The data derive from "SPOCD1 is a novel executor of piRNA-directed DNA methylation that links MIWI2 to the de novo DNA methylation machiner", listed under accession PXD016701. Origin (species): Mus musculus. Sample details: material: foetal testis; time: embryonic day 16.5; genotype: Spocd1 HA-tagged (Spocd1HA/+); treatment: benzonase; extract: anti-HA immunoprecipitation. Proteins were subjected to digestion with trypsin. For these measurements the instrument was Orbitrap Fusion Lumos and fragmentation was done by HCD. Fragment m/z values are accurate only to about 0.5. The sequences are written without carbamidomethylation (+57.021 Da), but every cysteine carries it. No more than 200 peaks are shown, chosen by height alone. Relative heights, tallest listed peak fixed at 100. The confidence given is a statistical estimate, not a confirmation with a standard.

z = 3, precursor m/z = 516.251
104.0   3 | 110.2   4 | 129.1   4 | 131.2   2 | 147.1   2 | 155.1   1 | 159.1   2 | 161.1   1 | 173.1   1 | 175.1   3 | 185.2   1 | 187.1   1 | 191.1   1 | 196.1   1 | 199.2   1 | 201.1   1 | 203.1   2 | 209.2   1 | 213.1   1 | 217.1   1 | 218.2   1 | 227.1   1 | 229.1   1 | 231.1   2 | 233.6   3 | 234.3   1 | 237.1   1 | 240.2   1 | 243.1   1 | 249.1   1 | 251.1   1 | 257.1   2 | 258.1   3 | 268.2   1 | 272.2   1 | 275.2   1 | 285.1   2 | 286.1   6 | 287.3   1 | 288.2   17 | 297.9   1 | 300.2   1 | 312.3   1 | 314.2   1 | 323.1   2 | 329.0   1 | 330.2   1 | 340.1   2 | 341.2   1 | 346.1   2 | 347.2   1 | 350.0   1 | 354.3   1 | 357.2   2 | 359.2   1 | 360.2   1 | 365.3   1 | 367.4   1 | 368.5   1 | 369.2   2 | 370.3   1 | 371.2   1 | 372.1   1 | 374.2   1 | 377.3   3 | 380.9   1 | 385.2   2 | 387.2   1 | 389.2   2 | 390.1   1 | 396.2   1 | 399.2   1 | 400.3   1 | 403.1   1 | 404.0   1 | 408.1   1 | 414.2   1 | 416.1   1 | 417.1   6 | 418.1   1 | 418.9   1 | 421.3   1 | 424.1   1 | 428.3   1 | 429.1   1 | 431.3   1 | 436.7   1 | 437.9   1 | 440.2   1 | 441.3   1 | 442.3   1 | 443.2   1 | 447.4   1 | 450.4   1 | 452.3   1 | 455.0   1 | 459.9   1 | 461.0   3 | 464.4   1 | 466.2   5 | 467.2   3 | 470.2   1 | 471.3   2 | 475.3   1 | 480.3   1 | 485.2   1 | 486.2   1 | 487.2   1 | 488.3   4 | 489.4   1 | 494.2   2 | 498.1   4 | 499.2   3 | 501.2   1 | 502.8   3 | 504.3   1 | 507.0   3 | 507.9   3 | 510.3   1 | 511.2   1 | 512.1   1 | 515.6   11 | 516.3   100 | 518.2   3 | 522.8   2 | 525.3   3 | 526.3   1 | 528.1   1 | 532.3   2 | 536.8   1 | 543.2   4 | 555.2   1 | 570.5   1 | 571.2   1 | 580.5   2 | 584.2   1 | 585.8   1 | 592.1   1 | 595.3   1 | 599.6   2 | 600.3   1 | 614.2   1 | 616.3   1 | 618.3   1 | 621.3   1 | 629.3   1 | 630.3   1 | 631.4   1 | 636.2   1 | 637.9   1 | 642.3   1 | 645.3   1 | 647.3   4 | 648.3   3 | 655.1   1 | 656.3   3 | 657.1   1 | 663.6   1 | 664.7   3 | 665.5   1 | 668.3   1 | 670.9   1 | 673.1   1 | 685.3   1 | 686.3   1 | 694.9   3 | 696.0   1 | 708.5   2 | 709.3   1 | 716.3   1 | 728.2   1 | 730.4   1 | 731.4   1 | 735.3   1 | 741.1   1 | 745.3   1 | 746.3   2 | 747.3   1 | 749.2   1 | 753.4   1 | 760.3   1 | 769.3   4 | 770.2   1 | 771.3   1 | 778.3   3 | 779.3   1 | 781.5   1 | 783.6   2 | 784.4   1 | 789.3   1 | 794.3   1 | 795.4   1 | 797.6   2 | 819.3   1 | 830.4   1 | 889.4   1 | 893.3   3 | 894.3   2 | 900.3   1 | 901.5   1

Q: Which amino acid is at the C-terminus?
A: That is lysine (K).

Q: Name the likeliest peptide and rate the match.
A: KETPSPEMETAAQK
Chance of being right: 99%
Alternatives: n/a

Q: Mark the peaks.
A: 104.0 is Imm-M | 147.1 is y1 | 257.1 is y2-H2O | 275.2 is y2 | 346.1 is y3 | 359.2 is b3 | 385.2 is b7++ | 417.1 is y4 | 418.1 is y4 iso1 | 502.8 is y9++ | 543.2 is b5 | 647.3 is y6 | 769.3 is b7 | 770.2 is b7 iso1 | 778.3 is y7 | 779.3 is y7 iso1

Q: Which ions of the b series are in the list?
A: b3, b5 and b7.

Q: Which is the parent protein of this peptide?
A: Unconventional myosin-IXb (Myo9b, Q9QY06), residues 1109 to 1122.